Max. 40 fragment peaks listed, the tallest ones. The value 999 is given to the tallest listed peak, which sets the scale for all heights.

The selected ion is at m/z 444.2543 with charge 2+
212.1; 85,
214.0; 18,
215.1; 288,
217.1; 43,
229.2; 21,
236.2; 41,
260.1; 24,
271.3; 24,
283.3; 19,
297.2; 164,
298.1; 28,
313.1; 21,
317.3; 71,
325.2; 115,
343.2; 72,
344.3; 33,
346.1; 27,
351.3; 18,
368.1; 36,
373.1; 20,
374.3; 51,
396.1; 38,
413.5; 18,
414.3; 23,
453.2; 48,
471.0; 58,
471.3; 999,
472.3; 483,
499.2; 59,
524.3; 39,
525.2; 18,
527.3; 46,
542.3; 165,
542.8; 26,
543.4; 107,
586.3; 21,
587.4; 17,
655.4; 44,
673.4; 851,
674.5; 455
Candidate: TIMAPGGLK, probability 99%
Modified residues: none | Precursor error: -0.6 ppm | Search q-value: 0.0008 | Peptide ends: one end was not made by the enzyme | Order not shown by the fragments: T1-I2, G7-K9
Assigned peaks: 471.3 -> y5, 673.4 -> y7, 674.5 -> y7 13C, 215.1 -> b2, 542.3 -> y6, 317.3 -> y3, 374.3 -> y4, 655.4 -> y7-H2O, 236.2 -> y5(2+), 346.1 -> b3

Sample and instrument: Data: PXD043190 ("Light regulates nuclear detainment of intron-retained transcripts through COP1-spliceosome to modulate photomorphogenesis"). The sample originates from Arabidopsis thaliana. The sample was digested using trypsin. Precursors were fragmented using HCD; instrument: Orbitrap Fusion. Fragment m/z values are accurate only to about 0.5.